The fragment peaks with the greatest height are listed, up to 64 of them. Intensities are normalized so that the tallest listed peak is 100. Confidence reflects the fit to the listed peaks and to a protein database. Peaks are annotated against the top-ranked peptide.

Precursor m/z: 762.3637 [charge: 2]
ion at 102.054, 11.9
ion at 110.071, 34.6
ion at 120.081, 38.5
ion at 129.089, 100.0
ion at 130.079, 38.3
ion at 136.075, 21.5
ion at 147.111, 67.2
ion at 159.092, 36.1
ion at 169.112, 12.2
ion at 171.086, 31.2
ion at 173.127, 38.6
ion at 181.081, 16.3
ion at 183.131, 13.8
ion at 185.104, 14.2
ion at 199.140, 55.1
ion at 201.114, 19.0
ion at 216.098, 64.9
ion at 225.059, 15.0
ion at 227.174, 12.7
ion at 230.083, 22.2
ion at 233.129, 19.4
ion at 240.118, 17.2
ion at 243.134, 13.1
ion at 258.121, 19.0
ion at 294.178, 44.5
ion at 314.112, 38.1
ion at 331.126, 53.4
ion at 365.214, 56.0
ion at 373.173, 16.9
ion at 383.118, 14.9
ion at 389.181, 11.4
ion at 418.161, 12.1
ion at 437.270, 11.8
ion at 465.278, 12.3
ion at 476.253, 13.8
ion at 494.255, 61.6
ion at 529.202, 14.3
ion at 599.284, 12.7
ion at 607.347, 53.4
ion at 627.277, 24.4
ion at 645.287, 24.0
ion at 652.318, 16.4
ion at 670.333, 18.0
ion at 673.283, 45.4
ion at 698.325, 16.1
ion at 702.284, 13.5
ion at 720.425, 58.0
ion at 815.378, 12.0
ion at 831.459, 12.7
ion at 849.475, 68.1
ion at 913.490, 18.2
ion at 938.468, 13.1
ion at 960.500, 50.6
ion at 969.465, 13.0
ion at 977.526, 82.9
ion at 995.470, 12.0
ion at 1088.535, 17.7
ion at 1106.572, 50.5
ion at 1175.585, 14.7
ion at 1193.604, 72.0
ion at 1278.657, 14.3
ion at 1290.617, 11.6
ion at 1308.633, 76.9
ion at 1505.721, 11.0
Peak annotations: 147.11 = y1+ +K, 294.18 = y2+ +F, 365.21 = y3+ +A, 494.26 = y4+ +E, 607.35 = y5+ +L, 720.43 = y6+ +L, 849.48 = y7+ +E, 977.53 = y8+ +Q, 1106.57 = y9+ +E, 1193.60 = y10+ +S, 1308.63 = y11+ +D, 216.10 = b2+ +TN, 331.13 = b3+ +D, 418.16 = b4+ +S, 476.25 = y4-H2O+, 831.46 = y7-H2O+, 960.50 = y8-NH3+, 1175.59 = y10-H2O+, 1290.62 = y11-H2O+, 227.17 = int LL, 243.13 = int EL, 102.05 = Imm-E, 120.08 = Imm-F
Putative peptide: TNDSEQELLEAFK [0.99]
Formula: C65H102N16O26; Monoisotopic mass: 1522.7151 Da; Backbone bonds with an ion: 11 of 12; Precursor neutral mass: 1522.713 Da

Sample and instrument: Enzyme: trypsin.